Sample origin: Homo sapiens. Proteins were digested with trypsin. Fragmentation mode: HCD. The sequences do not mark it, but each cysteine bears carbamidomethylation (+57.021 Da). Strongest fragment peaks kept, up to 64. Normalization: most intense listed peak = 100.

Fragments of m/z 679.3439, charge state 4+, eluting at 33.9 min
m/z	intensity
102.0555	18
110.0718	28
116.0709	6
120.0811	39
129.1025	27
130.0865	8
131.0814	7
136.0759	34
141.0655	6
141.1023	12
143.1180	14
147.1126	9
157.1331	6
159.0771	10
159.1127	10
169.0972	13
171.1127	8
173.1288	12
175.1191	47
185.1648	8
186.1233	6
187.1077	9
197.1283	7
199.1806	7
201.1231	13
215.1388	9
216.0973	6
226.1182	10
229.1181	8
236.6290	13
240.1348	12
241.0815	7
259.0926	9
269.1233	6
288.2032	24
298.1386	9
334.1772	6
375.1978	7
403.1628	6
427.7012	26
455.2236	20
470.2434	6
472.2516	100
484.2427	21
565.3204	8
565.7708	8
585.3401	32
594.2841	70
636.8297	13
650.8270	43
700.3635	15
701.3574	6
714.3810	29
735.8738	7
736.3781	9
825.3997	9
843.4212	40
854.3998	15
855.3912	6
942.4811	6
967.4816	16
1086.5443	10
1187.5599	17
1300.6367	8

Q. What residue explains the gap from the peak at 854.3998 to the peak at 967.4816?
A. Gap of 113.0818 observed, consistent with residue mass 113.0841 for leucine or isoleucine (L/I).

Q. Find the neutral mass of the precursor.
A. 2713.346 Da, calculated as (m/z − 1.00728) × 4.

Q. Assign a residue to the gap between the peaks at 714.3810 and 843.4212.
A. The gap amounts to 129.0402; the matching residue is glutamate (E) at residue mass 129.0426.

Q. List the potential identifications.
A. ARHSLCELYGIVASAGSVEELPAER, 99%

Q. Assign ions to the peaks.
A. 472.2516 = y4; 594.2841 = b10++; 175.1191 = y1; 650.8270 = b11++; 843.4212 = y7; 136.0759 = Imm-Y; 585.3401 = y5; 714.3810 = y6; 110.0718 = Imm-H; 427.7012 = b7++; 484.2427 = b8++; 455.2236 = y4-NH3; 102.0555 = Imm-E; 1187.5599 = b10; 967.4816 = b8; 854.3998 = b7; 700.3635 = b12++; 143.1180 = int GI-CO; 169.0972 = int PA; 236.6290 = y4++; 201.1231 = int SL; 141.1023 = int PA-CO; 173.1288 = int SL-CO; 159.0771 = int AS; 1086.5443 = y10; 159.1127 = int SV-CO; 736.3781 = b13++ M+1; 259.0926 = int EE; 187.1077 = int SV; 825.3997 = y7-H2O; 298.1386 = int PAE; 229.1181 = int VE; 565.3204 = b5; 171.1127 = int GI; 1300.6367 = b11; 565.7708 = b9++; 131.0814 = int AS-CO; 241.0815 = int EE-H2O; 735.8738 = b13++; 375.1978 = y3; 216.0973 = int SAG; 141.0655 = int AS-H2O; 403.1628 = int LCE; 942.4811 = y8; 334.1772 = int LYG